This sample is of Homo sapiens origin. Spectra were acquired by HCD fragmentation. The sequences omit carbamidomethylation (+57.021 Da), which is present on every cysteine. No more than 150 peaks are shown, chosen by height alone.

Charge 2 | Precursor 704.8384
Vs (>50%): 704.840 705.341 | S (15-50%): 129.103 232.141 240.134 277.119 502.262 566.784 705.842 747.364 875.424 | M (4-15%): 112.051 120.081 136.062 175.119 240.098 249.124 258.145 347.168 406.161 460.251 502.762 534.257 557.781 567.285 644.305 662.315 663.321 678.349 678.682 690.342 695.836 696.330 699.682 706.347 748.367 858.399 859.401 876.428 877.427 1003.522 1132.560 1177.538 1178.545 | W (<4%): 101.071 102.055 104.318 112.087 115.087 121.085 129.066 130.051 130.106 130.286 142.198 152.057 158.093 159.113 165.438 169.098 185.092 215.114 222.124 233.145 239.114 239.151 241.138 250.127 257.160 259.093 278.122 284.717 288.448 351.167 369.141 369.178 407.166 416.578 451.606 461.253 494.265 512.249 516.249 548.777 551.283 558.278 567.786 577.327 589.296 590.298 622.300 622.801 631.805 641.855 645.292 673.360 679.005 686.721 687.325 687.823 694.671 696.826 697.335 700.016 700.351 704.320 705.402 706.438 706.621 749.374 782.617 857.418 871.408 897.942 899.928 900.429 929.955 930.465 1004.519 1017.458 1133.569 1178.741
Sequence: FEEKQGTEIDGR [0.99]
Precursor mass error: -0.5 ppm | Taxon: Homo sapiens | Observed mass: 1407.662 Da | Order not fixed by the main ion series: F1-E2
Fragment matches:
y1: 175.119
y2: 232.141
y3: 347.168
y4: 460.251
y5: 589.296
y6: 690.342
y7: 747.364
y8: 875.424
y9: 1003.522
y9++: 502.262
y10: 1132.560
y10++: 566.784
b2: 277.119
b3: 406.161
b4: 534.257
b5: 662.315
b10: 1177.538
y1-NH3: 158.093
y2-NH3: 215.114
y8-H2O: 857.418
y8-NH3: 858.399
y10-H2O++: 557.781
y11-H2O++: 622.300
b4-H2O: 516.249
b5-H2O: 644.305
b5-NH3: 645.292
b6-H2O++: 351.167
a2: 249.124
precursor-H2O++: 695.836
precursor-NH3++: 696.330
precursor++: 704.840
int EK-H2O: 240.134
int KQ: 257.160
int EK: 258.145
int EE: 259.093
imm Q: 101.071
imm E: 102.055
imm R-NH3: 112.087
imm F: 120.081
imm F M+1: 121.085
y2 M+1: 233.145
int EK-H2O M+1: 241.138
a2 M+1: 250.127
b2 M+1: 278.122
b3 M+1: 407.166
y4 M+1: 461.253
y9++ M+1: 502.762
y10-H2O++ M+1: 558.278
y10++ M+1: 567.285
y10++ M+2: 567.786
y5 M+1: 590.298
b5 M+1: 663.321
precursor-NH3++ M+1: 696.826
precursor++ M+1: 705.341
precursor++ M+2: 705.842
precursor++ M+3: 706.347
y7 M+1: 748.367
y7 M+2: 749.374
y8-NH3 M+1: 859.401
y8 M+1: 876.428
y8 M+2: 877.427
y9 M+1: 1004.519
y10 M+1: 1133.569
b10 M+1: 1178.545